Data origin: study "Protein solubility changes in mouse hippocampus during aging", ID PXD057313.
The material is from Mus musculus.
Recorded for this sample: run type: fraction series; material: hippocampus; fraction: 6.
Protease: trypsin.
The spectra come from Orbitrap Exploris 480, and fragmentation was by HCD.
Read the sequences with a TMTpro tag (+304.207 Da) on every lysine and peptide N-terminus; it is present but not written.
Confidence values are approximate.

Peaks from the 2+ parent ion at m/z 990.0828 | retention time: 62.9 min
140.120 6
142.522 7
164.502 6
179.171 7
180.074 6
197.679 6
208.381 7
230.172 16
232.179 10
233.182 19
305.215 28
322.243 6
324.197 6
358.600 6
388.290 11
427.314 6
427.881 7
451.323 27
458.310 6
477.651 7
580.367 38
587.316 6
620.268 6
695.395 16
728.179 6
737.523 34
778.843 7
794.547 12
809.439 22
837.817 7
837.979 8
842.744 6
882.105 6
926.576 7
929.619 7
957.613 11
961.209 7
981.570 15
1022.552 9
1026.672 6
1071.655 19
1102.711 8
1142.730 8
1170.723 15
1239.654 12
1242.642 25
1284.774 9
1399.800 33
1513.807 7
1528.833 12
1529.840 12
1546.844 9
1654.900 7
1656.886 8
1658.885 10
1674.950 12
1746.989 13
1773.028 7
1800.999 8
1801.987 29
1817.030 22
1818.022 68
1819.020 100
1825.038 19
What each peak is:
y1 +K: 451.323
y2 +E: 580.367
y3 +D: 695.395
y4 +N: 809.439
y6 +NV: 1022.552
y8 +GY: 1242.642
b1 +K: 737.523
b2 +G: 794.547
b3 +Y: 957.613
b4 +N: 1071.655
b5 +V: 1170.723
b6 +N: 1284.774
b7 +D: 1399.800
b8 +E: 1528.833
a3: 929.619
a5: 1142.730
precursor-NH3++: 981.570
whole tag: 305.215
b8 M+1: 1529.840
Peptide call: KGYNVNDEK
Certainty: 99%
Modified residues: only the fixed ones | Elemental formula: C69[13C]21H146N16[15N]6O26 | Precursor error: +10.4 ppm | Backbone bonds with an ion: 8 of 8 | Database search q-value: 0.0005 | Taxon: Mus musculus | Stretches of unproven order: none